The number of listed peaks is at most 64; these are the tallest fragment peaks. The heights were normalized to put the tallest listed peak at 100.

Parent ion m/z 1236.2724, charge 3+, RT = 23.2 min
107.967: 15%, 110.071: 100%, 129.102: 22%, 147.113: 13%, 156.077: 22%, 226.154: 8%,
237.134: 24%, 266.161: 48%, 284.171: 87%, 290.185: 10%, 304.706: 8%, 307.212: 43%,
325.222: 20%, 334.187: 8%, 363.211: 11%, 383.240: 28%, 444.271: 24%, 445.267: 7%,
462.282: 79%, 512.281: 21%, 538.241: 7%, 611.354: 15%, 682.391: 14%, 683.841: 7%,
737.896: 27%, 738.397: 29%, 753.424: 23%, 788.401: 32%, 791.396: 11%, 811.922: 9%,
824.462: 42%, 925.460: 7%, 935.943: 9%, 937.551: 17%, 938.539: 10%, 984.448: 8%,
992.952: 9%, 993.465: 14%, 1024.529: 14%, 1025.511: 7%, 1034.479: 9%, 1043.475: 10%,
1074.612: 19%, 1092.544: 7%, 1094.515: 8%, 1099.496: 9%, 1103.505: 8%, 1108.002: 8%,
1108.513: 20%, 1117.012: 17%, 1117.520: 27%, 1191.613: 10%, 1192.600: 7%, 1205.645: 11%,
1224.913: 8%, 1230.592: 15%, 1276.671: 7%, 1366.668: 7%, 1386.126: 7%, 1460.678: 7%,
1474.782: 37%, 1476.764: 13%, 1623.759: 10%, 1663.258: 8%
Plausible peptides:
  KPVHPNDHVNK[+100.0160]SQSSNDTFPTAMHIAAAVEVHK	0.99
Modified residues: succinylation on K11
Precursor mass error: -0.1 ppm
Intensity explained: 81%
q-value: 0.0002
Protein match: Fumarate hydratase, mitochondrial (Fh, P97807)
Residues: 170-202
Observed mass: 3705.795 Da
Order not fixed by the main ion series: K1-P2, P5-D7, N10-K11, S12-Q13, S14-D17, P20-T21
What each peak is: 110.071: H immonium | 129.102: y1-H2O | 147.113: y1 | 226.154: b2 | 237.134: int. VH | 266.161: y2-H2O | 284.171: y2 | 307.212: b3-H2O | 325.222: b3 | 334.187: int. PVH | 383.240: y3 | 444.271: b4-H2O | 462.282: b4 | 512.281: y4 | 538.241: int. PTAMH | 611.354: y5 | 682.391: y6 | 683.841: b11++ | 737.896: y14++ | 738.397: y14++ 13C | 753.424: y7 | 788.401: b7 | 791.396: b13++ | 824.462: y8 | 925.460: b8 | 937.551: y9 | 984.448: b17-NH3++ | 992.952: b17++ | 1024.529: b9 | 1034.479: b18-H2O++ | 1043.475: b18++ | 1074.612: y10 | 1108.002: b19-H2O++ | 1108.513: b19-NH3++ | 1117.012: b19++ | 1117.520: b19++ 13C | 1205.645: y11 | 1230.592: precursor-NH3+++ | 1276.671: y12 | 1366.668: b11 | 1474.782: y14

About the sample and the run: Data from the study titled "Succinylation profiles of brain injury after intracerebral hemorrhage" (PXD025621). Sample origin: Mus musculus. Brain tissue lysed in urea buffer with nicotinamide and trichostatin A, trypsin-digested, succinyllysine peptides enriched with antibody beads, C18 ZipTip desalting; EASY-nLC 1200 reverse-phase gradient, Q Exactive HF(-X) data-dependent HCD, label-free quantification. Sample details: strain: C57BL/6; material: brain tissue; treatment: sham (saline injection); time: 3 days after surgery; extract: succinyllysine-enriched peptides. Digestion: trypsin. These are HCD spectra acquired on Q Exactive HF.